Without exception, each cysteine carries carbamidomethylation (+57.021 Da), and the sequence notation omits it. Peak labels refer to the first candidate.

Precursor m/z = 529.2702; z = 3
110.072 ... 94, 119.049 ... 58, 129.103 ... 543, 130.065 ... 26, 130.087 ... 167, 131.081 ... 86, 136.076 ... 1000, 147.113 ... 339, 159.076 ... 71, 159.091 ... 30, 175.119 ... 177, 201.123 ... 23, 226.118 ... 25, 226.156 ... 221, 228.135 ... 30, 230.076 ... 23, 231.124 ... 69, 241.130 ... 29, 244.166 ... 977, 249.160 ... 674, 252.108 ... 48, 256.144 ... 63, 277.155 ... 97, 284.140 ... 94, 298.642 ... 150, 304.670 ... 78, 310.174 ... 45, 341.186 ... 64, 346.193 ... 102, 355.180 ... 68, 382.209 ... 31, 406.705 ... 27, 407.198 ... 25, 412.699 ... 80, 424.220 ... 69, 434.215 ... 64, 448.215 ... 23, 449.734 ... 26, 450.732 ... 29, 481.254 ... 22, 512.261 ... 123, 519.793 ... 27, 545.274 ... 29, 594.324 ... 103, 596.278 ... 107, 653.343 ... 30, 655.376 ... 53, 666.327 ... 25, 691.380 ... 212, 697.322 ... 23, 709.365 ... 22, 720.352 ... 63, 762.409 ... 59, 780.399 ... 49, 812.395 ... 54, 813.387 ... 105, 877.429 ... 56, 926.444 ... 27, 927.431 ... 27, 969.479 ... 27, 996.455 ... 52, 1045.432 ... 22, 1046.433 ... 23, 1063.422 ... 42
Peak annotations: 147.113: y(1) | 310.174: y(2) | 424.220: y(3) | 594.324: y(5) | 691.380: y(6) | 346.193: y(6)++ | 762.409: y(7) | 877.429: y(8) | 159.076: b(2) | 481.254: b(5) | 241.130: b(5)++ | 596.278: b(6) | 298.642: b(6)++ | 709.365: b(7) | 355.180: b(7)++ | 412.699: b(8)++ | 448.215: b(9)++ | 720.352: b(14)++ | 129.103: y(1)-H2O | 130.087: y(1)-NH3 | 407.198: y(3)-NH3 | 131.081: a(2) | 226.118: int. APG | 228.135: int. LN | 382.209: int. PGLN | 545.274: int. PGLNY | 110.072: imm. H | 136.076: imm. Y
Candidate sequences:
1) SAKGHDIDAPGLNYK - 99%
Modifications: none
Formula: C69H108N20O23
Calculated monoisotopic mass: 1584.7896 Da
Share of listed intensity explained: 51%
Cleavages seen: 10 of 14
Residues whose order the peaks leave open: S1-A2, K3-H5, G11-L12

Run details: Digest: trypsin. Peptides were fragmented with HCD and the spectra were recorded on Q Exactive.